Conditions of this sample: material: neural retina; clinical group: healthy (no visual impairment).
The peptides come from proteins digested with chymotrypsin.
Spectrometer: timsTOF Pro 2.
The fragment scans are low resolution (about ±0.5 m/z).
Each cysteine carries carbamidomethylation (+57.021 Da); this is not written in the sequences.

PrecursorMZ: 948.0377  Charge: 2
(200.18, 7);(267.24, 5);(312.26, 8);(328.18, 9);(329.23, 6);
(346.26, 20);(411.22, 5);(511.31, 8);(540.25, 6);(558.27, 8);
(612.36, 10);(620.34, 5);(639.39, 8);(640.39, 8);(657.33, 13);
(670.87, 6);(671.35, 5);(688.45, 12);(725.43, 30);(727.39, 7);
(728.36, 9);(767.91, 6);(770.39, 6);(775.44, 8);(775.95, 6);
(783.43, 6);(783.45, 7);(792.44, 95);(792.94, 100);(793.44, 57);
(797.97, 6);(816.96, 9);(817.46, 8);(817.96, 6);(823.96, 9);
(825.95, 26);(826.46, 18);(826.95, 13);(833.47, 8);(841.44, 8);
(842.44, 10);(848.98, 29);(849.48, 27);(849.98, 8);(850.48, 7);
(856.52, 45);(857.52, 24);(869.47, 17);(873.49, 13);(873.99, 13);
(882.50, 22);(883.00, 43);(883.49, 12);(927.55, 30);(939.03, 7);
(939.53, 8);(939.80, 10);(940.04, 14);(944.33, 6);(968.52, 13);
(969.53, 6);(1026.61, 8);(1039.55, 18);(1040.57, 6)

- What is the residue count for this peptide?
  Residue count: 18.

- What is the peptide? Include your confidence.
  VVLPTETEVAPAKDVTLL, 99%

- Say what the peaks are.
  * 346.26 = y3 +TLL
* 688.45 = y6 +KDV
* 856.52 = y8 +PA
* 927.55 = y9 +A
* 1026.61 = y10 +V
* 792.44 = y15(2+)
* 848.98 = y16(2+) +L
* 312.26 = b3 +VVL
* 639.39 = b6 +PTE
* 869.47 = b8 +TE
* 968.52 = b9 +V
* 1039.55 = b10 +A
* 775.44 = b15(2+)
* 825.95 = b16(2+) +T
* 882.50 = b17(2+) +L
* 328.18 = y3-18
* 671.35 = y6-17
* 783.45 = y15-18(2+)
* 841.44 = a8
* 939.03 = parent-18(2+)
* 857.52 = y8+i
* 969.53 = b9+i
* 1040.57 = b10+i

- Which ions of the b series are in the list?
  b3, b6, b8, b9, b10, b15, b16 and b17.